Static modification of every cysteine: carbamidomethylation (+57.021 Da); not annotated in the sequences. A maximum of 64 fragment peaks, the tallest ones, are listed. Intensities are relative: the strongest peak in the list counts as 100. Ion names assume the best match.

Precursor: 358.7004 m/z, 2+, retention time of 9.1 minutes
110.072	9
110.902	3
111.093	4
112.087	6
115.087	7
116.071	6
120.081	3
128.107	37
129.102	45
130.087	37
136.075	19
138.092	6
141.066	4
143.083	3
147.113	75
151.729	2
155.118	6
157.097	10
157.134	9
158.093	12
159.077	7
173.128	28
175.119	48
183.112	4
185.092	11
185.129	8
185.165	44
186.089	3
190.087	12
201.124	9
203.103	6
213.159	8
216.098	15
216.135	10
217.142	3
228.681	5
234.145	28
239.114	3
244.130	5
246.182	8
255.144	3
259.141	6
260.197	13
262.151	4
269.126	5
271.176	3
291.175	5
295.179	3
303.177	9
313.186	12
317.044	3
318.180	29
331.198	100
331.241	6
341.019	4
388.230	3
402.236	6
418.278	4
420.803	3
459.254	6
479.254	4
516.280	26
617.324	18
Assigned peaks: y1 (147.113) | y2 (234.145) | y3 (331.198) | y4 (402.236) | y5 (459.254) | y6 (516.280) | y7 (617.324) | b2 (201.124) | y1-H2O (129.102) | y1-NH3 (130.087) | y2-H2O (216.135) | y3-H2O (313.186) | b2-H2O (183.112) | a2 (173.128) | internal TG-H2O (141.066) | internal PS-CO (157.097) | internal TG (159.077) | internal PS (185.092) | internal GGA (186.089) | internal TGG (216.098)
Proposed sequence: VTGGAPSK
Confidence: 99%
Runners-up: nothing close
Modifications: none
Molecular formula: C30H53N9O11
Theoretical neutral mass: 715.3865 Da
Error: -0.3 ppm
Explained intensity: 54%
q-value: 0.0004
Species: Drosophila melanogaster
Neutral mass: 715.386 Da
Residues the ladder does not order: none

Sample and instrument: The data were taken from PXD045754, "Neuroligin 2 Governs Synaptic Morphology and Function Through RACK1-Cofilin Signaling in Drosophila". Species: Drosophila melanogaster. Experimental condition: extract: affinity pull-down. Proteins were cut into peptides with trypsin. Acquisition details: instrument Q Exactive, fragmentation HCD.